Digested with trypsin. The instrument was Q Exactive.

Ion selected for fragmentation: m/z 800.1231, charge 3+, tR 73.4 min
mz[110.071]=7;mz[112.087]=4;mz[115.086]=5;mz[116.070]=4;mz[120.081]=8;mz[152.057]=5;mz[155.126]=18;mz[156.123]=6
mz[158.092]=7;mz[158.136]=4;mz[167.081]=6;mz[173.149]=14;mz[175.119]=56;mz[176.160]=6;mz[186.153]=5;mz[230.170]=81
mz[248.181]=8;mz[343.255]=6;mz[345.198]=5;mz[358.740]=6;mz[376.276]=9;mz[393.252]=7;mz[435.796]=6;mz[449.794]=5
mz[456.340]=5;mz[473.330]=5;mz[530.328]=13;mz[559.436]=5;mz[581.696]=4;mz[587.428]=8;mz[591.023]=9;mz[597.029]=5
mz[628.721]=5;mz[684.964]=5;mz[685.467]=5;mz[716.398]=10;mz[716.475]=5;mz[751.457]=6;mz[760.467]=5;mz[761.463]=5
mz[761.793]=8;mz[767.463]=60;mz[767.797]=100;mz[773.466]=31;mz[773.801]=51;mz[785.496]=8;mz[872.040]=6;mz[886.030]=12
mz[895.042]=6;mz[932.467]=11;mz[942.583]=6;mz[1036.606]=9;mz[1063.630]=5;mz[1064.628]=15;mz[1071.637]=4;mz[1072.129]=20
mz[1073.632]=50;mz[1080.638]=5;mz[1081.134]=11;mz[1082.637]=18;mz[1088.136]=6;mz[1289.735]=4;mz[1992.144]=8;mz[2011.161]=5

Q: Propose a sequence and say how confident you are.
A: (tmt)-K(tmt)ES(ph)IIK(tmt)SEGELLER
How sure: high, 99%

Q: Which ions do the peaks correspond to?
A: 175.119 is y1 | 530.328 is y4 | 716.398 is y6 | 932.467 is y8 | 1289.735 is y9 | 587.428 is b1 | 716.475 is b2 | 358.740 is b2^2 | 158.092 is y1-NH3 | 785.496 is b3-H3PO4 | 393.252 is b3-H3PO4^2 | 449.794 is b4-H3PO4^2 | 684.964 is b6-H3PO4^2 | 886.030 is b10-H3PO4^2 | 942.583 is b11-H3PO4^2 | 1063.630 is b13-H3PO4^2 | 559.436 is a1 | 767.463 is p-H3PO4^3 | 112.087 is Imm-R-NH3 | 230.170 is tag ion | 685.467 is b6-H3PO4^2 M+1 | 767.797 is p-H3PO4^3 M+1